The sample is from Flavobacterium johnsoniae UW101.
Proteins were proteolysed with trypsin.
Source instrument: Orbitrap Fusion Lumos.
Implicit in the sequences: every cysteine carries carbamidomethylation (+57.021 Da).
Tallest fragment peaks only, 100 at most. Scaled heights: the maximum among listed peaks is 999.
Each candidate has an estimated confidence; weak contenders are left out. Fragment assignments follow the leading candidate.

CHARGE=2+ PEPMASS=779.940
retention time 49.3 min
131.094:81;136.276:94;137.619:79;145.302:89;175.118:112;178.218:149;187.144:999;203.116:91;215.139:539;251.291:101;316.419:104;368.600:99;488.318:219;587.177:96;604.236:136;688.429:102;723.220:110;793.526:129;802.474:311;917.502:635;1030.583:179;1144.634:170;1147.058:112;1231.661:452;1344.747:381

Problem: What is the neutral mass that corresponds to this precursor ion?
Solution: 1557.865 Da. Working: subtract the proton mass 1.00728 from the m/z, then multiply by 2.

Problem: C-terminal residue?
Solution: It is arginine (R).

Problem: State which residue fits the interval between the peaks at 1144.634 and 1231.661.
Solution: The residue mass of serine (S) is 87.032, which matches the gap of 87.027.

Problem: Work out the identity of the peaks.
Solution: 175.118 y1 | 488.318 y4 | 688.429 y6 | 802.474 y7 | 917.502 y8 | 1030.583 y9 | 1144.634 y10 | 1231.661 y11 | 1344.747 y12 | 215.139 b2 | 187.144 a2

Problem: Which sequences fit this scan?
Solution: TILSNLDNSISILR
Posterior probability: 0.99
Lower-ranked matches: none close

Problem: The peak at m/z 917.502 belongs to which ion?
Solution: At m/z 917.502: y8, corresponding to the last 8 residues (DNSISILR), charge 1+.

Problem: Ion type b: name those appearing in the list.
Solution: b2.